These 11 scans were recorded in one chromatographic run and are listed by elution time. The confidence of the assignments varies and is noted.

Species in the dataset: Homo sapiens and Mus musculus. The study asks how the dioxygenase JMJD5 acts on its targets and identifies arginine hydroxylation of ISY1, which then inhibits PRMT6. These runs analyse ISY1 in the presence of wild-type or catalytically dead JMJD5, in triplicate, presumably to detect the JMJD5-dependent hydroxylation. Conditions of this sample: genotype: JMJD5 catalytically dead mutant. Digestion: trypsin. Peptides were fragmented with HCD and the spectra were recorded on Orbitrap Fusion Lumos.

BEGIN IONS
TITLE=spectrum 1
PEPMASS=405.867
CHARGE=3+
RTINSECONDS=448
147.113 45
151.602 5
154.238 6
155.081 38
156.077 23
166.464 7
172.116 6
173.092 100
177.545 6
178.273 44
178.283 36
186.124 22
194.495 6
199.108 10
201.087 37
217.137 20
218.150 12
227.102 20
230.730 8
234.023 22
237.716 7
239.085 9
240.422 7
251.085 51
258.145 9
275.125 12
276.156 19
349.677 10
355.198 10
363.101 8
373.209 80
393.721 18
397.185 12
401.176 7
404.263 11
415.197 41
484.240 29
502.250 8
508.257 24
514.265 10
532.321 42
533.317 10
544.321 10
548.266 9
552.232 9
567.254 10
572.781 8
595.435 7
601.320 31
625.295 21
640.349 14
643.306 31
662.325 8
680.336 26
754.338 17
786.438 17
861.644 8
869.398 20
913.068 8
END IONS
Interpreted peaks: y1+ = 147.11, y2+ = 276.16, y3+ = 373.21, y4+ = 502.25, y5+ = 601.32, y7+ = 786.44, y7++ = 393.72, y10++ = 508.26, y11++ = 572.78, b2+ = 201.09, y2-H2O+ = 258.15, y3-H2O+ = 355.20, y4-H2O+ = 484.24, a2+ = 173.09
Hits:
1. AEGGDGKVEPEK, 0.99
PTMs: none | Elemental formula: C50H82N14O21 | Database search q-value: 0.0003

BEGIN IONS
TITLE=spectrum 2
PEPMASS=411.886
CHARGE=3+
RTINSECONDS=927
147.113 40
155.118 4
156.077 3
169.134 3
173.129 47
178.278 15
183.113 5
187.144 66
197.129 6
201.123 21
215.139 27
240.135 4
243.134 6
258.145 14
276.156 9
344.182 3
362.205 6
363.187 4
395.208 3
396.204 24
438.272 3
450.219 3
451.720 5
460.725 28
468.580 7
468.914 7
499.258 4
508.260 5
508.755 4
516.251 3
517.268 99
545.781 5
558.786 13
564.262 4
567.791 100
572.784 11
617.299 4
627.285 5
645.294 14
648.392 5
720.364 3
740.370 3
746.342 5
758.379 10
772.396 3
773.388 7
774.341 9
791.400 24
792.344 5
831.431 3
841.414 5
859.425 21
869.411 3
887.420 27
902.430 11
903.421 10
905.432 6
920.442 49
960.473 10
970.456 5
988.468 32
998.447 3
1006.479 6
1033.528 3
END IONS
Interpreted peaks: y1+ = 147.11, y2+ = 276.16, y3+ = 363.19, y4+ = 450.22, y5+ = 564.26, y6+ = 720.36, y7+ = 791.40, y7++ = 396.20, y8+ = 920.44, y8++ = 460.73, y9+ = 1033.53, y9++ = 517.27, y10++ = 567.79, b2+ = 201.12, y2-H2O+ = 258.15, y7-H2O+ = 773.39, y8-H2O+ = 902.43, y8-NH3+ = 903.42, y8-H2O++ = 451.72, y9-H2O++ = 508.26, y9-NH3++ = 508.76, y10-H2O++ = 558.79, b2-H2O+ = 183.11, a2+ = 173.13, internal-TL-CO = 187.14, internal-TL-H2O = 197.13, internal-TL = 215.14, internal-LE = 243.13, internal-TLE = 344.18
Hits:
1. VTLEARNSSEK, 0.99
PTMs: none | Elemental formula: C50H88N16O20 | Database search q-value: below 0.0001

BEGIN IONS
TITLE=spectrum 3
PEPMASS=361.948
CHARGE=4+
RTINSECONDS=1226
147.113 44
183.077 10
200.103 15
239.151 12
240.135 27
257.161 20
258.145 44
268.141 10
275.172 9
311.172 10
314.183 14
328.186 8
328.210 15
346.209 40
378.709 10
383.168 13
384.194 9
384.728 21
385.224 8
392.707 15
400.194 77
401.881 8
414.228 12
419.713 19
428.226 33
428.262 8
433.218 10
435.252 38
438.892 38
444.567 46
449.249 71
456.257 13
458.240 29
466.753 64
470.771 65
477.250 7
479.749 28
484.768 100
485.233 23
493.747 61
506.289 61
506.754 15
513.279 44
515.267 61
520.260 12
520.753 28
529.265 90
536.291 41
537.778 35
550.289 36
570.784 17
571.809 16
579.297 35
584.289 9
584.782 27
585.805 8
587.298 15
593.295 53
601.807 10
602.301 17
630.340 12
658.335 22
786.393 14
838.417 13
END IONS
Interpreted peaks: y1+ = 147.11, y2+ = 275.17, y3+ = 346.21, y4+ = 477.25, y8++ = 466.75, y10+++ = 401.88, y11+++ = 444.57, b4+ = 513.28, b6++ = 384.73, b7++ = 449.25, b8++ = 484.77, b9++ = 550.29, b10++ = 585.81, y2-H2O+ = 257.16, y2-NH3+ = 258.15, y8-NH3++ = 458.24, y9-H2O++ = 515.27, internal-QRD = 400.19, internal-VREA = 456.26
Hits:
1. LQRDVREAMAQK, 0.99
PTMs: none | Elemental formula: C59H105N21O19S | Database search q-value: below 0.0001

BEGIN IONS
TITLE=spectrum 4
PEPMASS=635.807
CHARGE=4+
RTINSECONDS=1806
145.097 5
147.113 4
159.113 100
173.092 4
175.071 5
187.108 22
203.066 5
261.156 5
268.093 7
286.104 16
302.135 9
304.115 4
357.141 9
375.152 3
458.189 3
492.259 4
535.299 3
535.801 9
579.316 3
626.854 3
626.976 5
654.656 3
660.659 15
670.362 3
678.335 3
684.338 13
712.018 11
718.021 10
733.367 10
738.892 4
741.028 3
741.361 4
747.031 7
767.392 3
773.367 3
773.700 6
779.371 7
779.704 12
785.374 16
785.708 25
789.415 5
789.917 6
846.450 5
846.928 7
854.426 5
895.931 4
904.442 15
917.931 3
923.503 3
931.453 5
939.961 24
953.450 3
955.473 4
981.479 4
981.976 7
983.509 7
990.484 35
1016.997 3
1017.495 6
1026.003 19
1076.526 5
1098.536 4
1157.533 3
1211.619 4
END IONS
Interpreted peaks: y1+ = 147.11, y2+ = 261.16, y6+ = 733.37, y7+ = 846.45, y8+ = 983.51, y8++ = 492.26, y9+ = 1098.54, y10+ = 1211.62, y11++ = 670.36, y12++ = 738.89, y13++ = 789.42, y14++ = 846.93, y16++ = 939.96, y16+++ = 626.98, y17++ = 990.48, y17+++ = 660.66, y18++ = 1026.00, y18+++ = 684.34, y19++ = 1076.53, y19+++ = 718.02, y20+++ = 747.03, y21+++ = 785.37, b2+ = 187.11, b3+ = 302.14, y16-NH3++ = 931.45, y17-H2O++ = 981.48, y17-NH3++ = 981.98, y18-H2O++ = 1017.00, y18-NH3++ = 1017.50, a2+ = 159.11, internal-TA-CO = 145.10, internal-TA = 173.09, internal-DS-CO = 175.07, internal-DS = 203.07, internal-DST-H2O = 286.10, internal-DST = 304.12, internal-DSTA = 375.15, y21+++ isotope = 785.71, y13++ isotope = 789.92
Hits:
1. SVDSTATADDTHKLDHINMNLNK, 0.99
PTMs: none | Elemental formula: C104H170N32O40S | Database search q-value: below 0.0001

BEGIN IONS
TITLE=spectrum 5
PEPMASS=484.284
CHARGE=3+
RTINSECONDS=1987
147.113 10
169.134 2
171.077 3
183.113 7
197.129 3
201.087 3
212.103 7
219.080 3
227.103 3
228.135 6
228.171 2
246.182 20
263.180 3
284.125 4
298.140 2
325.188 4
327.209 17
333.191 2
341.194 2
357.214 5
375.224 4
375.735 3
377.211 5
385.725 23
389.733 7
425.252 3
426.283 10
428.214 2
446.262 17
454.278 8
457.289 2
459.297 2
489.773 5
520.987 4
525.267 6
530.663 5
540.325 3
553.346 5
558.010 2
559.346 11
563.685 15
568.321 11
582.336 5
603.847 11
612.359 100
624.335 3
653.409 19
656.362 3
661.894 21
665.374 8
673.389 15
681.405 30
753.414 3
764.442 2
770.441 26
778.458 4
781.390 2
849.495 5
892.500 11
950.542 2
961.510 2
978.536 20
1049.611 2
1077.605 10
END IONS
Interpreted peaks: y1+ = 147.11, y2+ = 246.18, y3+ = 375.22, y4+ = 446.26, y5+ = 559.35, y6+ = 673.39, y7+ = 770.44, y7++ = 385.73, y11++ = 612.36, y12++ = 661.89, b3+ = 228.14, b4+ = 325.19, b6+ = 568.32, b7+ = 681.41, b8+ = 778.46, b8++ = 389.73, b9+ = 892.50, y2-H2O+ = 228.17, y3-H2O+ = 357.21, y6-NH3+ = 656.36, y7-NH3+ = 753.41, y7-NH3++ = 377.21, y11-NH3++ = 603.85, a6+ = 540.33, a7+ = 653.41, internal-VP-CO = 169.13, internal-VP = 197.13, internal-AE = 201.09, internal-PN = 212.10, internal-PRS = 341.19, internal-NLAE = 428.21, internal-PRSI = 454.28, internal-PNLAE = 525.27, internal-PNLAEV = 624.34, internal-PRSIPN = 665.37
Hits:
1. GAVPRSIPNLAEVK, 0.99
PTMs: none | Elemental formula: C64H111N19O19 | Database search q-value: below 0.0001

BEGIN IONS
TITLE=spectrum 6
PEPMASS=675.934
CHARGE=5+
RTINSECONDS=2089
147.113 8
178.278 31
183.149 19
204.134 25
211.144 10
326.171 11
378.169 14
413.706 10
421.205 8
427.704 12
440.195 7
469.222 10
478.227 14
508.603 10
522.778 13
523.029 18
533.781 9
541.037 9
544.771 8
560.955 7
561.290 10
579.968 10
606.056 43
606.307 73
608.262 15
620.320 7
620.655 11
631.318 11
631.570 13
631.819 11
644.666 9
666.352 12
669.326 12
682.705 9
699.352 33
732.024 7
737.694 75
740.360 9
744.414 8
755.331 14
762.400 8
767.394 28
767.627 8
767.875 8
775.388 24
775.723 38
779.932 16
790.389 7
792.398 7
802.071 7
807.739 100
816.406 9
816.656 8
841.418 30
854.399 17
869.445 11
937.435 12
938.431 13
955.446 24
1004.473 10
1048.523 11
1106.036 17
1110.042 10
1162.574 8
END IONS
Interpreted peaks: y1+ = 147.11, y2+ = 204.13, y13++ = 762.40, y13+++ = 508.60, y15++ = 869.45, y15+++ = 579.97, y19++ = 1048.52, y19+++ = 699.35, y20++ = 1106.04, y20+++ = 737.69, y21++ = 1162.57, y21+++ = 775.39, y22+++ = 807.74, y23+++ = 841.42, b5+ = 608.26, b6+ = 755.33, b6++ = 378.17, b7+ = 854.40, b7++ = 427.70, b8+ = 955.45, b8++ = 478.23, b12++ = 669.33, b8-H2O+ = 937.44, b8-H2O++ = 469.22, internal-PL-CO = 183.15, internal-PL = 211.14, internal-PLD = 326.17, internal-PVC[Carbamidomethyl]HFV = 740.36, y21+++ isotope = 775.72, b8-H2O+ isotope = 938.43
Hits:
1. NPVC[Carbamidomethyl]HFVTPLDGSVDVDEHRRPEAITTEGK, 0.90
PTMs: carbamidomethylation on C4 | Elemental formula: C144H227N43O49S | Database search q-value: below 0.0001

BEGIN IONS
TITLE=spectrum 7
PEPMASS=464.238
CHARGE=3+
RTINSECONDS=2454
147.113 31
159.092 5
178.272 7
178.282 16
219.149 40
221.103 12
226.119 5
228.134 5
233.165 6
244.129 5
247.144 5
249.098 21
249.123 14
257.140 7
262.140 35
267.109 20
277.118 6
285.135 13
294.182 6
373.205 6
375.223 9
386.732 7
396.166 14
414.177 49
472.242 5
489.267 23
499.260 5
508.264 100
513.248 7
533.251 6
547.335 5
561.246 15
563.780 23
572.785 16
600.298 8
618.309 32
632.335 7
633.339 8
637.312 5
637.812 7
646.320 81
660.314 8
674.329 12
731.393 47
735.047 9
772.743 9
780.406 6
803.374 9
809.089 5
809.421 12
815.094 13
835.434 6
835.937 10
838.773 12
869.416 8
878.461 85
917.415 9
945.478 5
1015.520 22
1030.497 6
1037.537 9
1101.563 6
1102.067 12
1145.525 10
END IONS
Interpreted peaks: y1+ = 147.11, y2+ = 262.14, y3+ = 375.22, y4+ = 489.27, y5+ = 618.31, y6+ = 731.39, y7+ = 878.46, y8+ = 1015.52, y8++ = 508.26, y9++ = 572.79, y10++ = 646.32, b2+ = 247.14, b4+ = 513.25, b5+ = 660.31, y2-H2O+ = 244.13, y4-NH3+ = 472.24, y5-H2O+ = 600.30, y8-H2O++ = 499.26, y9-H2O++ = 563.78, y10-H2O++ = 637.31, y10-NH3++ = 637.81, a2+ = 219.15, internal-NL = 228.13, internal-EH-H2O = 249.10, internal-FE-CO = 249.12, internal-HF-CO = 257.14, internal-EH = 267.11, internal-FE = 277.12, internal-HF = 285.14, internal-FEH-H2O = 396.17, internal-FEH = 414.18, internal-FEHF = 561.25
Hits:
1. VFEHFLENLDK, 0.99
PTMs: none | Elemental formula: C65H95N15O19 | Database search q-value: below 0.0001

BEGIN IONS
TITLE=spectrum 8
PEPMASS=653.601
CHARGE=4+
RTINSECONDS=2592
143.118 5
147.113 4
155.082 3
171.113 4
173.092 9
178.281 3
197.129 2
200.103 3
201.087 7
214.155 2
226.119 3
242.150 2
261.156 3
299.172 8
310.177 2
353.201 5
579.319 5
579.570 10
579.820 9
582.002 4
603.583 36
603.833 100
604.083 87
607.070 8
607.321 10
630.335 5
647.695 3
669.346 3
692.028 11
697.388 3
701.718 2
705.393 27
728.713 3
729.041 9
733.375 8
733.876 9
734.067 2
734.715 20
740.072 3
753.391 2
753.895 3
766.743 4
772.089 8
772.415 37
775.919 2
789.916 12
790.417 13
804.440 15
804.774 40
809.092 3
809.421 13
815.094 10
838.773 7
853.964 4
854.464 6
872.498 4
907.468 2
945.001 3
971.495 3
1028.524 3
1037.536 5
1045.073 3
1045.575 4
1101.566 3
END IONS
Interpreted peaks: y1+ = 147.11, y2+ = 310.18, y6+ = 705.39, y6++ = 353.20, y18++ = 1045.07, y20+++ = 772.09, y20++++ = 579.32, y21+++ = 804.44, y21++++ = 603.58, b2+ = 201.09, b17-H2O++ = 945.00, a2+ = 173.09, y20++++ isotope = 579.57, y20++++ 2nd isotope = 579.82, y21++++ isotope = 603.83, y21++++ 2nd isotope = 604.08, y21+++ isotope = 804.77, y18++ isotope = 1045.58
Hits:
1. AEPPQAMNALMRLNQLKPGLQYK, 0.90
PTMs: none | Elemental formula: C115H191N33O32S2 | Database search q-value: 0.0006

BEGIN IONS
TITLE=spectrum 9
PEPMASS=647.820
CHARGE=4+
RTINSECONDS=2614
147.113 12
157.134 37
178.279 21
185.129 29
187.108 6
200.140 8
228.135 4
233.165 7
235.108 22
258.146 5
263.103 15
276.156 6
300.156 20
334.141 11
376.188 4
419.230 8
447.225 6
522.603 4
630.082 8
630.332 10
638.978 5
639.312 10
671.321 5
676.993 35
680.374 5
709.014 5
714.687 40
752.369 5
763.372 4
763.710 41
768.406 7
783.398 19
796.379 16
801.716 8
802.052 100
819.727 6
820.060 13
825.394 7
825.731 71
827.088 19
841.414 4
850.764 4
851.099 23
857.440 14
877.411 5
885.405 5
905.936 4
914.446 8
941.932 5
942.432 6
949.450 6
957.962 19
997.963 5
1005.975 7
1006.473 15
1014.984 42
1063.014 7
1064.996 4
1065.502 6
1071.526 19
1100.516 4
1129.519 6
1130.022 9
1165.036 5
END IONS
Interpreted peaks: y1+ = 147.11, y2+ = 276.16, y13++ = 783.40, y13+++ = 522.60, y15++ = 914.45, y16++ = 957.96, y16+++ = 638.98, y17++ = 1014.98, y17+++ = 676.99, y18++ = 1071.53, y18+++ = 714.69, y19+++ = 763.71, y20+++ = 802.05, y21+++ = 825.73, b2+ = 185.13, b3+ = 300.16, b4+ = 447.23, y2-H2O+ = 258.15, y15-NH3++ = 905.94, y16-NH3++ = 949.45, y17-H2O++ = 1005.98, y17-NH3++ = 1006.47, y18-NH3++ = 1063.01, a2+ = 157.13, a4+ = 419.23, internal-LN-CO = 200.14, internal-LN = 228.14, internal-SF = 235.11, internal-DF = 263.10, internal-ADF = 334.14, internal-DFL = 376.19, y16+++ isotope = 639.31
Hits:
1. IADFLNSFDMSC[Carbamidomethyl]RSRLATLNEK, 0.90
PTMs: carbamidomethylation on C12 | Elemental formula: C110H178N32O36S2 | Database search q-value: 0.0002

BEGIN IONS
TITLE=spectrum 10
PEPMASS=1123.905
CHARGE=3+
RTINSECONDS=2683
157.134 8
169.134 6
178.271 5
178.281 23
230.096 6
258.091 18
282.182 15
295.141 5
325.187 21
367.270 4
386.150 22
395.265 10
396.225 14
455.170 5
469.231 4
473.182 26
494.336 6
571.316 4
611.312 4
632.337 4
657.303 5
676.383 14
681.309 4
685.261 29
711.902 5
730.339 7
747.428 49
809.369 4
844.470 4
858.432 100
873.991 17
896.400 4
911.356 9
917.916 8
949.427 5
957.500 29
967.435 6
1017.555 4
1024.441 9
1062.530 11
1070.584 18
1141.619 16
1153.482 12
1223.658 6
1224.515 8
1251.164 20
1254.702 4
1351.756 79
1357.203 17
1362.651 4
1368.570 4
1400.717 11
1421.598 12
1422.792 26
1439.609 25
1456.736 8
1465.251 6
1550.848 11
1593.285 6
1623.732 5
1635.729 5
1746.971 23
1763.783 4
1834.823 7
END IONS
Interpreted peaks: y5+ = 632.34, y7+ = 858.43, y8+ = 957.50, y9+ = 1070.58, y10+ = 1141.62, y10++ = 571.32, y11+ = 1254.70, y12+ = 1351.76, y12++ = 676.38, y13+ = 1422.79, y13++ = 711.90, y14+ = 1550.85, y16+ = 1746.97, y16++ = 873.99, y24++ = 1251.16, y26++ = 1357.20, y27++ = 1400.72, y30++ = 1593.29, y30+++ = 1062.53, b3+ = 282.18, b6+ = 657.30, b16+ = 1623.73, a2+ = 157.13, internal-PC[Carbamidomethyl]-CO = 230.10, internal-PC[Carbamidomethyl] = 258.09, internal-PVQ = 325.19, internal-PC[Carbamidomethyl]Q = 386.15, internal-PLAL = 395.27, internal-APVQ = 396.23, internal-PELE = 469.23, internal-PC[Carbamidomethyl]QS = 473.18, internal-PLALV = 494.34, internal-PDPELE = 681.31, internal-PC[Carbamidomethyl]QSPD = 685.26
Hits:
1. ALPC[Carbamidomethyl]QSPDPELEAGSAPVQAPLALVPEEAERK, 0.90
PTMs: carbamidomethylation on C4 | Elemental formula: C146H237N39O50S | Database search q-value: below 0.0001

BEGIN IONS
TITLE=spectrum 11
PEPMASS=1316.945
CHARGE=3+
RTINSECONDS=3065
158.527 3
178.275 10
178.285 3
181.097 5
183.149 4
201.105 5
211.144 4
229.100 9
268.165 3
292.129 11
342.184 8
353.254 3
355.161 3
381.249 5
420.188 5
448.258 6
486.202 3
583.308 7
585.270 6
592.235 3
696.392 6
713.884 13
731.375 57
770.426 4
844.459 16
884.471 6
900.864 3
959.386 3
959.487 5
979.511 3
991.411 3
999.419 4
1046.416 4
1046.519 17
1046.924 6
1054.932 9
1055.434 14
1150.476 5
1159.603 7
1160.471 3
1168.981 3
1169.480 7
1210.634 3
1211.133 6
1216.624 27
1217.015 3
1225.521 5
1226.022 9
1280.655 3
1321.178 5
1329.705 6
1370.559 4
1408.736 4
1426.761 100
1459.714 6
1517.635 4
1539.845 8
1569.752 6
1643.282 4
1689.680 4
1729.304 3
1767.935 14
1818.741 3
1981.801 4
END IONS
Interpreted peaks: y4+ = 448.26, y7+ = 731.38, y8+ = 844.46, y9+ = 959.49, y10+ = 1046.52, y11+ = 1159.60, y12+ = 1216.62, y13+ = 1329.71, y14+ = 1426.76, y14++ = 713.88, y15+ = 1539.85, y15++ = 770.43, y17+ = 1767.94, y17++ = 884.47, b2+ = 292.13, b3+ = 420.19, b5+ = 592.24, b8+ = 959.39, b11-H2O+ = 1370.56, internal-LP-CO = 183.15, internal-PM-CO = 201.11, internal-LP = 211.14, internal-PM = 229.10, internal-PIG = 268.17, internal-PML = 342.18, internal-PGEA = 355.16, internal-LPIG = 381.25, internal-PGEAM = 486.20, internal-PIGLSD = 583.31, internal-PGEAMV = 585.27
Hits:
1. YQQGDFGYC[Carbamidomethyl]P[Oxidation]RVYC[Carbamidomethyl]ENQPMLPIGLSDIPGEAMVK, 0.70
2. YQQGDFGYC[Carbamidomethyl]PRVYC[Carbamidomethyl]ENQPM[Oxidation]LPIGLSDIPGEAMVK, 0.20